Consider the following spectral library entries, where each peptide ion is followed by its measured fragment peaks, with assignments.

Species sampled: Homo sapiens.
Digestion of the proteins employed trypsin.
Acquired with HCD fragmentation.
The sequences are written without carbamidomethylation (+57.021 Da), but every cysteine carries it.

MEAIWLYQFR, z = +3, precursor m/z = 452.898
118.999:0.08
119.049:0.03
120.081:0.03 F immonium
129.102:0.02
130.065:0.13
136.066:0.02
136.076:0.59 Y immonium
136.086:0.02
150.971:0.02
157.134:0.03
158.093:0.03 y1-NH3
159.092:0.25 W immonium
175.119:0.17 y1
181.098:0.03
187.087:0.06
198.128:0.03
201.088:0.02 int(EA)
231.114:0.02
233.096:0.06 a2
249.161:0.02
259.045:0.03
261.091:0.20 b2
272.176:0.05 int(IW-CO)
290.132:0.03
292.130:0.08 int(YQ)
300.171:0.06 int(IW)
305.162:0.09 y2-NH3
307.159:0.08 y4++
314.172:0.06 int(EAI)
322.187:0.18 y2
332.128:0.42 b3
334.126:0.02
338.883:0.09
356.893:0.17
371.207:0.05 int(AIW)
374.903:0.31
400.191:0.02
402.149:0.02
406.631:0.02
415.206:0.02
417.217:0.11 a4
428.921:0.03
432.236:0.03 y3-H2O
433.220:0.16 y3-NH3
434.872:0.02
445.212:0.17 b4
446.210:0.02
450.246:0.56 y3
454.974:0.35
464.967:0.03
465.952:0.03
473.186:0.03
500.253:0.03 int(EAIW)
518.209:0.05
586.272:0.02
596.289:0.07 y4-NH3
603.296:0.03 a5
613.310:1.00 y4
631.290:0.13 b5
726.397:0.16 y5
744.378:0.03 b6
785.336:0.02
786.343:0.05
912.468:0.02 y6
Est. probability: 0.99